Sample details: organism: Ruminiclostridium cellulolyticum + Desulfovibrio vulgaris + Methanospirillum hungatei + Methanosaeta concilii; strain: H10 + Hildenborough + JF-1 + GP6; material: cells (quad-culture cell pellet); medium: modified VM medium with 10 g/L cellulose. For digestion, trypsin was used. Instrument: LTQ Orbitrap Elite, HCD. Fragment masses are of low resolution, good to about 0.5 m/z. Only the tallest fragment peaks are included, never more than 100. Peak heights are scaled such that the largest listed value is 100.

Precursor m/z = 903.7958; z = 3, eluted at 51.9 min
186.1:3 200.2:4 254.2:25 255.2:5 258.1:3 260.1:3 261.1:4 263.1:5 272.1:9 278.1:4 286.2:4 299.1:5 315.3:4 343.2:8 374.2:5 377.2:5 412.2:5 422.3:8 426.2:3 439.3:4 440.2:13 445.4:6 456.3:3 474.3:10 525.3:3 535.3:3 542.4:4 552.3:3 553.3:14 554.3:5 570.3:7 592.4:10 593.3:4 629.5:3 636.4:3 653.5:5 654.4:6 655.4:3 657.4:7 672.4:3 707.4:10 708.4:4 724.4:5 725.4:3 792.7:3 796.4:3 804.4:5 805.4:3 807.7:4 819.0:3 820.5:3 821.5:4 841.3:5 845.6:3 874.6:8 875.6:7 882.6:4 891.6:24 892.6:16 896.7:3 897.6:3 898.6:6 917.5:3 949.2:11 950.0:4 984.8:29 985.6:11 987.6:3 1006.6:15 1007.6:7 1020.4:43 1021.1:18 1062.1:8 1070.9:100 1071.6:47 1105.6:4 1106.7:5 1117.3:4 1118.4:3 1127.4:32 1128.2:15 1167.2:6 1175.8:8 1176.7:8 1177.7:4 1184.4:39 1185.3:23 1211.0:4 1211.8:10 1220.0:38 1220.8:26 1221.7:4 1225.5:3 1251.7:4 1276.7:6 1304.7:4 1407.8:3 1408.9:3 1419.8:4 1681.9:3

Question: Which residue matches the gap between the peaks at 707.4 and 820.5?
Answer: A difference of 113.1 is observed; it matches leucine or isoleucine (L/I), residue mass 113.1.

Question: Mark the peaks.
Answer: y_4 at 445.4, y_5 +F at 592.4, y_6 +D at 707.4, y_7 +I at 820.5, y_9 +DA at 1006.6, y_10 +V at 1105.6, y_12 +KA at 1304.7, y_13 +D at 1419.8, y_13^3 at 474.3, y_17^2 at 949.2, y_18^2 +A at 984.8, y_19^2 +A at 1020.4, y_20^2 +T at 1070.9, y_21^2 +L at 1127.4, y_22^2 +N at 1184.4, y_23^2 +A at 1220.0, b_3 +GTI at 272.1, b_4 +A at 343.2, y_8-NH3 at 874.6, b_3-H2O at 254.2, b_5-H2O at 439.3, b_7-NH3 at 654.4, a_4 at 315.3, a_6 at 542.4, b_6-NH3 or y_10^2 at 553.3, y_8 or y_16^2 at 891.6, y_5+i at 593.3, b_7-NH3+i at 655.4, y_6+i at 708.4, y_9+i at 1007.6

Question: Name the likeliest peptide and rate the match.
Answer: GTIANLTAADTNFDKAVDAIDFANLK
Confidence in the match: firm, 99%

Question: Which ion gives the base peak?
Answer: m/z: 1070.9 | Ion: y_20^2 | Description: the last 20 residues (TAADTNFDKAVDAIDFANLK), charge 2+